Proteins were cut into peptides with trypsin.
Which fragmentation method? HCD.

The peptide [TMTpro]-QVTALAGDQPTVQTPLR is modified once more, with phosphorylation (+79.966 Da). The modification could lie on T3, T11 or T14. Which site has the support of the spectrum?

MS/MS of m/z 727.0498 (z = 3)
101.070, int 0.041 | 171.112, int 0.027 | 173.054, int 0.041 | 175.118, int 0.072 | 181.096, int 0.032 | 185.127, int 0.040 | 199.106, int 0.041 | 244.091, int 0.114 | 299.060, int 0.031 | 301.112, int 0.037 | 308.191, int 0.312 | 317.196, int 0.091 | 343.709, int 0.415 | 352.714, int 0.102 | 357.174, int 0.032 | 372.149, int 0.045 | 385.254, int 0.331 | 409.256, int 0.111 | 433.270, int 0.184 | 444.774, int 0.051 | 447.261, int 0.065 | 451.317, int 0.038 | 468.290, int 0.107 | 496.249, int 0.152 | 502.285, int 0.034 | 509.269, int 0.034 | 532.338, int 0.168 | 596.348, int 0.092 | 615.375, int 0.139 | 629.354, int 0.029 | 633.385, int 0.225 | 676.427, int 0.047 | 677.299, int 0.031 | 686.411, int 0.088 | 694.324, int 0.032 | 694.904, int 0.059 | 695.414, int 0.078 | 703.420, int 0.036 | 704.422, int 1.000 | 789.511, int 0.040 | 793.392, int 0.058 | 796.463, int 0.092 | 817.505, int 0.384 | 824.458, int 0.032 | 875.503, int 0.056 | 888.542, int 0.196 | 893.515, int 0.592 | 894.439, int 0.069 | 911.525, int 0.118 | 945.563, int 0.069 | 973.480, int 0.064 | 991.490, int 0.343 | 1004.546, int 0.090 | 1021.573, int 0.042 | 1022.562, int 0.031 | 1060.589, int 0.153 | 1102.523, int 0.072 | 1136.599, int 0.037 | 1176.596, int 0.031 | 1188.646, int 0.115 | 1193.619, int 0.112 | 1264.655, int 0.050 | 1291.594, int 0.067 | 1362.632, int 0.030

Placement on T14 fits y5 at 694.324 and y6 at 793.392; placement on T11 does not. It is T14, and not T3, that fits b4 at 704.422, b5 at 817.505 and y8 at 991.490. The position is T14, as in [TMTpro]-QVTALAGDQPTVQT[Phospho]PLR.

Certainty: 0.99
Matched peaks: y1 (175.12); y3 (385.25); y5 (694.32); y6 (793.39); y7 (894.44); y8 (991.49); y8^2+ (496.25); y11 (1291.59); y12 (1362.63); b1 (433.27); b2 (532.34); b3 (633.39); b4 (704.42); b5 (817.51); b6 (888.54); b7 (945.56); b8 (1060.59); b9 (1188.65); y4-H3PO4 (468.29); y5-H3PO4 (596.35); y5-NH3 (677.30); y6-H3PO4 (695.41); y7-H3PO4 (796.46); y8-H3PO4 (893.52); y8-H2O (973.48); y8-H3PO4^2+ (447.26); y9-H3PO4 (1021.57); y9-NH3 (1102.52); y10-H3PO4 (1136.60); y11-H3PO4 (1193.62); y12-H3PO4 (1264.66); b3-H2O (615.38); b4-H2O (686.41); a4 (676.43); a5 (789.51); int. PT-CO (171.11); int. GD (173.05); int. PT-H2O (181.10); int. AL (185.13); int. PT (199.11); int. DQ (244.09); int. GDQ (301.11); int. LAGD (357.17); int. AGDQ (372.15); immonium Q (101.07)